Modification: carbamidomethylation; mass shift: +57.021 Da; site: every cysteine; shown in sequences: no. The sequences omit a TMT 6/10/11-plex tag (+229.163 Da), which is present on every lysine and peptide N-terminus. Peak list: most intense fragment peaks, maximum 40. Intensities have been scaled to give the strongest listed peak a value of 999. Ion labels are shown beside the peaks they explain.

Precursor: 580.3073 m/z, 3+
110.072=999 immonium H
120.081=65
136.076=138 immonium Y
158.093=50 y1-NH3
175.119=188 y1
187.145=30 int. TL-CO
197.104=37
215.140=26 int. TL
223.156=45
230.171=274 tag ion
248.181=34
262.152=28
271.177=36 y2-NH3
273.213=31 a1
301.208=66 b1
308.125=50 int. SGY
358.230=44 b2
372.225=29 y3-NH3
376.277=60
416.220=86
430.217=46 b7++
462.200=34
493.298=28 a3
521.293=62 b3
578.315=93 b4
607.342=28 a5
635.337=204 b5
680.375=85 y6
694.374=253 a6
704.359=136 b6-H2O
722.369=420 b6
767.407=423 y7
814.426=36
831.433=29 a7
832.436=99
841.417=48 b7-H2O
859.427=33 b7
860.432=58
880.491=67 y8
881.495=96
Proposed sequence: AGYGGSHISGYATLR [0.99]
Mods: only the fixed ones | Elemental formula: C74[13C]4H120N21[15N]O23 | Theoretical neutral mass: 1737.9001 Da | Precursor error: -0.0 ppm | Matched intensity: 85% | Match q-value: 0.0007 | Taxon: Homo sapiens | Neutral mass: 1737.900 Da | Order not fixed by the main ion series: G10-L14

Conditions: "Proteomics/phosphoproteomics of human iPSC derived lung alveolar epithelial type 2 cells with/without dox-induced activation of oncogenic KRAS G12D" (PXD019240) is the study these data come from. Sample origin: Homo sapiens. Sample details: strain: iPSC line with NKX2-1 GFP and SFTPC tdTomato reporters; material: iPSC-derived alveolar epithelial type 2 cells; genotype: doxycycline-inducible KRAS G12D in AAVS1; extract: whole proteome; tmt mix: doxycycline vs vehicle. Proteins were proteolysed with trypsin. The data come from Q Exactive HF-X. These are deconvoluted peaks, so an ion of higher charge, the precursor included, can appear at its 1+ m/z.